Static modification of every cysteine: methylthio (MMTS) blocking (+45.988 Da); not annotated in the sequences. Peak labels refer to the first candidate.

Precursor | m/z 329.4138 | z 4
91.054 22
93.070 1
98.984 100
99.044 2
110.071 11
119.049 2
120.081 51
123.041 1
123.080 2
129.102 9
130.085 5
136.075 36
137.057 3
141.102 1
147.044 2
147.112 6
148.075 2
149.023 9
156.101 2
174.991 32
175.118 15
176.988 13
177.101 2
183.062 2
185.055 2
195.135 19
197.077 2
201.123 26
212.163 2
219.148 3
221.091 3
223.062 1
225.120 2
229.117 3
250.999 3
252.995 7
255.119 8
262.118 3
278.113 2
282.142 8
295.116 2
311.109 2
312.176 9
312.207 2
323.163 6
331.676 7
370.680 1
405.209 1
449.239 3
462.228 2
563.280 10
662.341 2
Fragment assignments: y1 at 175.118, y2 at 312.176, y3 at 449.239, y3(2+) at 225.120, y4 at 563.280, y4(2+) at 282.142, y5 at 662.341, y5(2+) at 331.676, y6(2+) at 405.209, y8(2+) at 462.228, b2 at 229.117, y5-NH3(2+) at 323.163, a2 at 201.123, int YG at 221.091, int GGF at 262.118, int YGG at 278.113, immonium H at 110.071, immonium F at 120.081, immonium Y at 136.075
Peptide matches:
#1 DIYGGFVNHHR (secure)
Modified residues: none | Formula: C59H83N19O16 | Monoisotopic mass: 1313.6265 Da | Intensity explained: 42% | Cleavages seen: 8 of 10 | Source protein: Chitin synthase 1 (CHS1, P08004) | Position in protein: 91-101 | Species: Saccharomyces cerevisiae

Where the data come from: Sampled organism(s): Saccharomyces cerevisiae. Recorded for this sample: material: whole cell lysate, affinity pulldown eluate; medium: YPD; time: mid-exponential phase. Proteolysis: trypsin. Run on Q Exactive.